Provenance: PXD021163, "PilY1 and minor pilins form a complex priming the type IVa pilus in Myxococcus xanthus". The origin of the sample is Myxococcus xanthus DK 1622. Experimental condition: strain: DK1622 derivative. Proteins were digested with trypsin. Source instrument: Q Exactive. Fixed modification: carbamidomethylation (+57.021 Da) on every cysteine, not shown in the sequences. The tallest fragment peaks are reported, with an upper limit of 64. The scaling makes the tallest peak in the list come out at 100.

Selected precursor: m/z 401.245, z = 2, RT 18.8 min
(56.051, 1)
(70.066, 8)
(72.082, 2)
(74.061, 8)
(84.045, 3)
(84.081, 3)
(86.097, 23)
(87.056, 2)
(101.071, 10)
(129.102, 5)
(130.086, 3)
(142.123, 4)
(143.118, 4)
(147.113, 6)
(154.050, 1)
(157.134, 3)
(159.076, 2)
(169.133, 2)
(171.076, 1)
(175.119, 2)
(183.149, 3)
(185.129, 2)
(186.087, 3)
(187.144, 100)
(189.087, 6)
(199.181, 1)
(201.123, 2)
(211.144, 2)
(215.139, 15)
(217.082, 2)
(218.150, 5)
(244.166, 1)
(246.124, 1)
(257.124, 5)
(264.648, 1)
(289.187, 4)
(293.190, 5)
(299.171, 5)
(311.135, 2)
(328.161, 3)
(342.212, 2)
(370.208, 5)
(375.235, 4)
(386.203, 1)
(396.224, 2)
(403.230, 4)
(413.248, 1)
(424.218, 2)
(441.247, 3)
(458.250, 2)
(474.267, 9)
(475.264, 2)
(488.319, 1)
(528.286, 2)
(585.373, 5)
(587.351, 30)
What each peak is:
y1 147.11
y2 218.15
y3 289.19
y4 403.23
y5 474.27
y6 587.35
b2 215.14
y1-H2O 129.10
y1-NH3 130.09
y2-NH3 201.12
y4-NH3 386.20
y7-NH3++ 342.21
a1 74.06
a2 187.14
internal LA-CO 157.13
internal LA 185.13
internal AN 186.09
internal ANA 257.12
internal LAN 299.17
internal ANAA 328.16
internal LANA 370.21
immonium K-NH3 84.08
immonium L/I 86.10
immonium N 87.06
Suggested sequence: TILANAAK, probability 99%
PTMs: none
Chemical formula: C35H64N10O11
Bond coverage: 6 of 7
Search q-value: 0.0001
Protein's organism: Myxococcus xanthus
Residues the ladder does not order: T1-I2